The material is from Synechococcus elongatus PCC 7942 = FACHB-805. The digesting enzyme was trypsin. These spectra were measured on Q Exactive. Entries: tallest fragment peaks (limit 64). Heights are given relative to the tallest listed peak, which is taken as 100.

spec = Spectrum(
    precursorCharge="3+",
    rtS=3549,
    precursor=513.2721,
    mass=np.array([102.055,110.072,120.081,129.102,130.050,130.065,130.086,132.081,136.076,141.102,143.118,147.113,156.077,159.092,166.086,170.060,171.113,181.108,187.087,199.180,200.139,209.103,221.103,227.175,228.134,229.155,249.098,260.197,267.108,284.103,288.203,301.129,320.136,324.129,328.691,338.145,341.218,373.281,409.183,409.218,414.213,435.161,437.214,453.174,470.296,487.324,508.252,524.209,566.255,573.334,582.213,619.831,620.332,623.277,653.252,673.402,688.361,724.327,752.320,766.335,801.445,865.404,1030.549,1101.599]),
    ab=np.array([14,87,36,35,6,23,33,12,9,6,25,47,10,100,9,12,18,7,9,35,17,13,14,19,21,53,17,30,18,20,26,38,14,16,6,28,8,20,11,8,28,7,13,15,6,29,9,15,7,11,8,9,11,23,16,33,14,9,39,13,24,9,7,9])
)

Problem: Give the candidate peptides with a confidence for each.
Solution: VAEHADEIWNLLK
Certainty: confident

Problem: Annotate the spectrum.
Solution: 102.055 imm E; 110.072 imm H; 129.102 y1-H2O; 130.086 y1-NH3; 143.118 a2; 147.113 y1; 159.092 imm W; 171.113 b2; 181.108 internal-HA-CO; 199.180 internal-LL-CO; 200.139 internal-NL-CO; 209.103 internal-HA; 227.175 internal-LL; 228.134 internal-NL; 249.098 internal-EH-H2O; 260.197 y2; 267.108 internal-EH; 301.129 internal-WN; 320.136 internal-AEH-H2O; 324.129 internal-HAD; 328.691 y5-NH3^2; 338.145 internal-AEH; 341.218 internal-NLL; 373.281 y3; 409.183 internal-AEHA; 409.218 a4; 414.213 internal-IWN; 437.214 b4; 453.174 internal-EHAD; 470.296 y4-NH3; 487.324 y4; 508.252 b5; 619.831 y10^2; 620.332 y10^2 iso1; 623.277 b6; 673.402 y5; 724.327 a7; 752.320 b7; 865.404 b8; 1030.549 y8; 1101.599 y9

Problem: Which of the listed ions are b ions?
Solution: b2, b4, b5, b6, b7 and b8.

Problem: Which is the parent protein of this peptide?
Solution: Ferredoxin--NADP reductase (Synpcc7942_0978, Q31PL1), residues 340 to 352.

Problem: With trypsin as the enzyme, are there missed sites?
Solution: There are none.